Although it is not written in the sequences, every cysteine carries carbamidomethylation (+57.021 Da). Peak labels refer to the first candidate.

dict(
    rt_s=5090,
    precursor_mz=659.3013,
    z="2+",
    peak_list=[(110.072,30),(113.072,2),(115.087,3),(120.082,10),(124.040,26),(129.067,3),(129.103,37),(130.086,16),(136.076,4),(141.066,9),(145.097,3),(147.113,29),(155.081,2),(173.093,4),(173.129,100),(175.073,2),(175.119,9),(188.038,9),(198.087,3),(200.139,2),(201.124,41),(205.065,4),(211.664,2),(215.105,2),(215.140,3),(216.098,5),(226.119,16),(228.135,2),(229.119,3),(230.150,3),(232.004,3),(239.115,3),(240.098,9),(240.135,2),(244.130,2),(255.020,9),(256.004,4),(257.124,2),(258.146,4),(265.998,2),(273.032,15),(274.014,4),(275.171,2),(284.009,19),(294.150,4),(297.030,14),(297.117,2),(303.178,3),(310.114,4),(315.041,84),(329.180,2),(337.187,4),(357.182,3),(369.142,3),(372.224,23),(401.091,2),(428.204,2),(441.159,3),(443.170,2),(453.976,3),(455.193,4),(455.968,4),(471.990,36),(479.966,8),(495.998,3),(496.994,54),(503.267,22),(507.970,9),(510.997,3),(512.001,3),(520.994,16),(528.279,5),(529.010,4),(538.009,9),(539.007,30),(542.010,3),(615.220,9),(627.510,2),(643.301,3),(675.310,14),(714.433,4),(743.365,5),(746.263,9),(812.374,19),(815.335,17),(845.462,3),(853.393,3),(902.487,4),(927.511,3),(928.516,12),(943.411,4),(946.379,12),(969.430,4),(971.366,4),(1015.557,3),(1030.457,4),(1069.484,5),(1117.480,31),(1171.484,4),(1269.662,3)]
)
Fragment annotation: 147.113 is y1; 275.171 is y2; 372.224 is y3; 503.267 is y4; 675.310 is y6; 812.374 is y7; 943.411 is y8; 1030.457 is y9; 1117.480 is y10; 201.124 is b2; 815.335 is b8; 946.379 is b9; 1171.484 is b11; 129.103 is y1-H2O; 130.086 is y1-NH3; 258.146 is y2-NH3; 357.182 is b4-H2O; 173.129 is a2; 310.114 is HGD internal; 441.159 is MHGD internal; 443.170 is SSMH internal; 110.072 is immonium H
Proposed peptides:
1. TVSSMHGDMPQK [99%]
PTMs: none; Bonds covered: 9 of 11; Neutral mass: 1316.588 Da; Residues whose order the peaks leave open: T1-V2, G7-D8

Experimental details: The biological source of the sample is Homo sapiens. Recorded for this sample: strain: HEK293T; material: cells; method: Q Exactive, data-dependent MS/MS. The experiment used HCD for fragmentation.